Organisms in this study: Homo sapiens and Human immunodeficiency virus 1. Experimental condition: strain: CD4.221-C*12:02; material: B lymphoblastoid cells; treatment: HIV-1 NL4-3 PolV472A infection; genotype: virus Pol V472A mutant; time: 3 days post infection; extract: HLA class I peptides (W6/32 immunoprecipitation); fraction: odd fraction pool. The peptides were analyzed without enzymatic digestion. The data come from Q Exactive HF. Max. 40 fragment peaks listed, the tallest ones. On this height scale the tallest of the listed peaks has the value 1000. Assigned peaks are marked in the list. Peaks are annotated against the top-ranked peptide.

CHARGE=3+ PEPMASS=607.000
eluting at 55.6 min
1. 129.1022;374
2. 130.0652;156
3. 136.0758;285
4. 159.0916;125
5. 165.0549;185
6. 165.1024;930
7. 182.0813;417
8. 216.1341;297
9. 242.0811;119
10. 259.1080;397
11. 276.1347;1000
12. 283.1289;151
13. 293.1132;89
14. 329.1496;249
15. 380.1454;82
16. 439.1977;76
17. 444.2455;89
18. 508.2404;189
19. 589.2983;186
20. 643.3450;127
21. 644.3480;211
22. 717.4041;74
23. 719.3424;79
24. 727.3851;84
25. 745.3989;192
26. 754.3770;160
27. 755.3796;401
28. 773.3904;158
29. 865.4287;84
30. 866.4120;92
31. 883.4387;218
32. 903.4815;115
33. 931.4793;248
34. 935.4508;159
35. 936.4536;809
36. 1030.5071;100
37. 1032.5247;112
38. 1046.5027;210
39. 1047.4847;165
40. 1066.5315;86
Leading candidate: (pyro)-QLKEFEGKTLVSVTKE
Conf.: 0.45
Neutral mass: 1817.978 Da
Apparently also in the isolation window: FVRENVWTY [z=2] - 182.08 is y_1; 283.13 is y_2; 745.40 is b_6; 931.48 is b_7; 1032.52 is b_8; 1066.53 is y_8